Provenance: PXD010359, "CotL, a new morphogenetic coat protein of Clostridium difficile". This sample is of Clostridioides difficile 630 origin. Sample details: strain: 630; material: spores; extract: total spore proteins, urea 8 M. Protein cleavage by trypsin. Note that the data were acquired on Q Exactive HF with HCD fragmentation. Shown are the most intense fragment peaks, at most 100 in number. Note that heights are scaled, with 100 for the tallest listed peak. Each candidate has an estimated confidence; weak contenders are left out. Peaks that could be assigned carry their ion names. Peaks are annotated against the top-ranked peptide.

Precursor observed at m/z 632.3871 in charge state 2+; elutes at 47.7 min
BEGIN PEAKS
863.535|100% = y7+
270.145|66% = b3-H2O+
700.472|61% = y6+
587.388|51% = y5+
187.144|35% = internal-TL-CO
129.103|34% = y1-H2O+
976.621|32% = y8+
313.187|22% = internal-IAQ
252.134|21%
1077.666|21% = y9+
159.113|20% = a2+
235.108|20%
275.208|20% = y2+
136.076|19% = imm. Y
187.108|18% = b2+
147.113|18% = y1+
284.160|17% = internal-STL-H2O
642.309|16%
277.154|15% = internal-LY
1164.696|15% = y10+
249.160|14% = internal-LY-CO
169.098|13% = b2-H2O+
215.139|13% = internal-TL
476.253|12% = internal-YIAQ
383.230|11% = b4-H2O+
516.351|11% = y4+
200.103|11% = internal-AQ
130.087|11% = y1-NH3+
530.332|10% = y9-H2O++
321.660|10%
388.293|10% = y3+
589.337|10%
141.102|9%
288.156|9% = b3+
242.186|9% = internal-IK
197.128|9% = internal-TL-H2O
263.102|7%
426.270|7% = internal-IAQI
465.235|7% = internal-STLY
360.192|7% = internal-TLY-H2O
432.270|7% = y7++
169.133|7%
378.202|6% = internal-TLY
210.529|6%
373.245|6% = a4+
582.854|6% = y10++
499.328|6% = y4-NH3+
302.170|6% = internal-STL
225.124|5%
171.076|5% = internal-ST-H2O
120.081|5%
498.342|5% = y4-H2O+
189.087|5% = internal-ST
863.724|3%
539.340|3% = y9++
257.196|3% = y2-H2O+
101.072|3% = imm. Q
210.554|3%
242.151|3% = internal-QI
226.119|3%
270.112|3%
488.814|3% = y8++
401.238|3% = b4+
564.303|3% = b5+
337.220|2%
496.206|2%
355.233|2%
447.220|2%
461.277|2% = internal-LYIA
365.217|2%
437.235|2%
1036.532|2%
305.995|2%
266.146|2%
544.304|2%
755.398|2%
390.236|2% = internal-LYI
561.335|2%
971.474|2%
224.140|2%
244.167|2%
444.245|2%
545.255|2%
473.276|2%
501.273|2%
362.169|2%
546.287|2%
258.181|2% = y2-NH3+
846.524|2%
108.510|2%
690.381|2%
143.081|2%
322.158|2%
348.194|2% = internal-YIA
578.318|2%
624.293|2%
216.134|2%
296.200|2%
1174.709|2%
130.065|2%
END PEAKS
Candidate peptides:
#1 VSTLYIAQIKK (0.99)
Elemental formula: C59H102N14O16
Theoretical neutral mass: 1262.7598 Da
Error: -0.1 ppm
Explained intensity: 81%
Bonds covered: 10 of 10
Neutral mass: 1262.760 Da